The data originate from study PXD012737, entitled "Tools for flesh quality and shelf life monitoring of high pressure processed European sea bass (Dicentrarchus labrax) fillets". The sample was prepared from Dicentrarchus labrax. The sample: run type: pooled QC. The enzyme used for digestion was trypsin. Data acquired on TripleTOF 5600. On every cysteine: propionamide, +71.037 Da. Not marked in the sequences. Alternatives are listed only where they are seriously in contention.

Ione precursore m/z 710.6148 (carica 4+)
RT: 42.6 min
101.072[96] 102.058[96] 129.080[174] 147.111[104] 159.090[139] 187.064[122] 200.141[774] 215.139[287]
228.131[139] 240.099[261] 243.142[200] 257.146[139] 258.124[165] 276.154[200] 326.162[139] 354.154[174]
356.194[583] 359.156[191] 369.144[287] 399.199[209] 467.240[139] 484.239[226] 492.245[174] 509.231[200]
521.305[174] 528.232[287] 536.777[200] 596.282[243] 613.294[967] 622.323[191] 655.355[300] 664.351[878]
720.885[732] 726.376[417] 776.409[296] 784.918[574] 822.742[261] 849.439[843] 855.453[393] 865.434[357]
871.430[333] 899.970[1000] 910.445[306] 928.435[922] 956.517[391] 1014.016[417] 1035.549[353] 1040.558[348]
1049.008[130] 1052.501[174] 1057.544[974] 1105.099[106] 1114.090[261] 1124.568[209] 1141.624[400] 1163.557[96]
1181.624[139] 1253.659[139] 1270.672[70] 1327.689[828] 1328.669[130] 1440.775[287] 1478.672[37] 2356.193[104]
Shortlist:
* NLQQEISDLTEQIGETGKSIHELEK 98%
Chemical formula: C120H199N33O46 | Monoisotopic mass: 2838.4247 Da | Mass error: +1.9 ppm | Cleavages seen: 18 of 24 | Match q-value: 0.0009 | Measured neutral mass: 2838.430 Da | Residues the ladder does not order: N1-L2, G17-K18, S19-L23
Explained peaks:
101.072,imm Q
147.111,y1
200.141,a2
215.139,internal LT
228.131,b2
276.154,y2
356.194,b3
359.156,internal TEQ
613.294,b5
664.351,y12++
720.885,y13++
726.376,b6
776.409,y14-NH3++
784.918,y14++
849.439,y15++
855.453,y7
871.430,y23+++
899.970,y16++
910.445,b8-H2O
928.435,b8
956.517,y17++
1014.016,y18++
1040.558,y9
1049.008,y19-NH3++
1057.544,y19++
1114.090,y20++
1124.568,b10-H2O
1141.624,y10
1253.659,y11-NH3
1270.672,y11
1327.689,y12
1440.775,y13
2356.193,y21